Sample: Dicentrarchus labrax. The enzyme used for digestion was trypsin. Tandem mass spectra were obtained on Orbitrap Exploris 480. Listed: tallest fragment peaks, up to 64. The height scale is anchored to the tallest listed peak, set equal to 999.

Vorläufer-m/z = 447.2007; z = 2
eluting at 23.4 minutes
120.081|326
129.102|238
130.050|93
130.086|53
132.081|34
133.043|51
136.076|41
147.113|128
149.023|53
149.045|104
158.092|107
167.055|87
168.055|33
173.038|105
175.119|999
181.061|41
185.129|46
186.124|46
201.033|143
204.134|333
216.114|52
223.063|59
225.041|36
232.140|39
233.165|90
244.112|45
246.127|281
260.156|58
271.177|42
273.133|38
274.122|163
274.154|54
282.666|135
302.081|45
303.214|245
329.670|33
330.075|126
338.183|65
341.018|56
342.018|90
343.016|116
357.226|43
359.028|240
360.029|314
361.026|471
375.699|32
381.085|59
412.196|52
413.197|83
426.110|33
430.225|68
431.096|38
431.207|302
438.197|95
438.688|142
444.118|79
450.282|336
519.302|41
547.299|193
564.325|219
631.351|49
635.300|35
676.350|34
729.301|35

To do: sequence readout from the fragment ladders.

Neutral mass 892.387 Da (precursor m/z 447.2007, 2+).

y fragments, read from the C-terminus, starting with one water and one proton (19.018):
y1 175.119: +156.101 = R
y2 303.214: +128.095 = K
y3 450.282: +147.068 = F
y4 564.325: +114.043 = N
Whole peptide (MH+) minus the last y ion: 329.07 = a stretch that the mass alone does not identify

Reading the b ions from the N-terminus, with a proton (1.007) as the start:
b ion 201.033: +200.026 = a stretch that the mass alone does not identify
b ion 330.075: +129.042 = E
b ion 444.118: +114.043 = N
Last b ion to whole peptide (MH+, less water): 431.27 = a stretch that the mass alone does not identify

Combined: <200.026>ENFKR. These steps give only the mass of each gap.

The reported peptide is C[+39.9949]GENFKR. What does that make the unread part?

200.026 = C[+39.9949]G (calculated 200.026)
The whole peptide comes to 892.386 Da, against 892.387 measured.

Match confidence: probable
Marked peaks:
immonium F	120.08
y1-NH3	158.09
a2	173.04
y1	175.12
b2	201.03
y4-NH3²⁺	274.15
y4²⁺	282.67
a3	302.08
y2	303.21
b3	330.08
y5-H2O²⁺	338.18
y6²⁺	375.70
b4-H2O	426.11
precursor-H2O²⁺	438.20
precursor-NH3²⁺	438.69
b4	444.12
y3	450.28
y4-NH3	547.30
y4	564.33